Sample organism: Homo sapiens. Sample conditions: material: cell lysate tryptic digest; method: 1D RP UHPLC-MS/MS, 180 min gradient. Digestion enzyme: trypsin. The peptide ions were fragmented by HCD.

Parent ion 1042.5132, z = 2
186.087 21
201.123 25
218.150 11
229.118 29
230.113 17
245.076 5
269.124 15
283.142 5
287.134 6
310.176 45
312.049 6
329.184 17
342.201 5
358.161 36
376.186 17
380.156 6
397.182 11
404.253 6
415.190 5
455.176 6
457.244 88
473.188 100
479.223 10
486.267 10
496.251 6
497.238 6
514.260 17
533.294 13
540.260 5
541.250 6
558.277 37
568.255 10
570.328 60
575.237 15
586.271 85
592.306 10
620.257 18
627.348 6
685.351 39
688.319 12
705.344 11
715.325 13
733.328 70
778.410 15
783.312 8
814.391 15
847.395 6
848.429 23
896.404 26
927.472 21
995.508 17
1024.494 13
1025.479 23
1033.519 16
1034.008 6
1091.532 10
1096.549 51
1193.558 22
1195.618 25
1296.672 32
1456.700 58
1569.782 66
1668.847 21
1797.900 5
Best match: GQTQVLC(cam)TVTFDSLESGIK with an M+1 precursor
Estimated probability: 90%
Elemental formula: C89H147N23O32S
Theoretical neutral mass: 2082.0303 Da
Intensity explained: 32%
Cleavages seen: 12 of 18
Precursor neutral mass: 2083.012 Da (M+1 peak)
Order taken from the database: G1-Q2, D12-L14, S16-K19
Annotated peaks:
1569.78	y(14)
1456.70	y(13)
1096.55	y(10)
1296.67	y(12)
1195.62	y(11)
848.43	y(8)
1668.85	y(15)
186.09	b(2)
329.18	internal TQV
995.51	y(9)
514.26	b(5)
1033.52	precursor-NH3++
269.12	b(3)-H2O
533.29	y(5)
397.18	b(4)-H2O
486.27	a(5)
404.25	y(4)
496.25	b(5)-H2O
627.35	b(6)
287.13	b(3)
497.24	b(5)-NH3
540.26	y(10)-NH3++
415.19	b(4)